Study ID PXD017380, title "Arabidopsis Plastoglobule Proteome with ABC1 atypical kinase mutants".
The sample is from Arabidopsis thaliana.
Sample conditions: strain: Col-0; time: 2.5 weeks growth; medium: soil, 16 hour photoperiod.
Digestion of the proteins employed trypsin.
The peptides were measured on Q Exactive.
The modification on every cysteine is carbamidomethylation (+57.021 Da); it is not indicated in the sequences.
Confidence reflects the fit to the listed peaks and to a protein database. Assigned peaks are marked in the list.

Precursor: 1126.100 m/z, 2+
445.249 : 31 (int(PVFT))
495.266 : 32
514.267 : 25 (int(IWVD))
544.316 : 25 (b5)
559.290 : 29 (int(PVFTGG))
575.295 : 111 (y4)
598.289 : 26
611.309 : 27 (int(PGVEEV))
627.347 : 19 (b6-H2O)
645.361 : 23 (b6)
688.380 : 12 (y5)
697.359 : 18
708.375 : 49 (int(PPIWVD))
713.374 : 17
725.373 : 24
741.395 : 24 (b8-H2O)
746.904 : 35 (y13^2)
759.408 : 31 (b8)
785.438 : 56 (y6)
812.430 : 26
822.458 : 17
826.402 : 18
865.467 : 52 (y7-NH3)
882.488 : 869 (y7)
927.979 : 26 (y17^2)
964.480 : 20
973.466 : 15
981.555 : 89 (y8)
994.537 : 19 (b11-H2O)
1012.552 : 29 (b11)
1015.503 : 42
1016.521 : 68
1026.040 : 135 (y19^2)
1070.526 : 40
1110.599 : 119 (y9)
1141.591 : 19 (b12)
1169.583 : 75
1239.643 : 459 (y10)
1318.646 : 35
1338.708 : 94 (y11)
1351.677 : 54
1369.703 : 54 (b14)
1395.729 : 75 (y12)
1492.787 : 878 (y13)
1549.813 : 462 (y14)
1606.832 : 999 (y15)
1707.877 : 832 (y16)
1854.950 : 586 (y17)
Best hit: LSPVFTGGPGVEEVPPIWVDR
Assignment confidence: 0.99
Alternatives: none close
Modified residues: none; Elemental formula: C105H159N25O30; Monoisotopic mass: 2250.1685 Da; Share of listed intensity explained: 92%; Backbone bonds with an ion: 15 of 20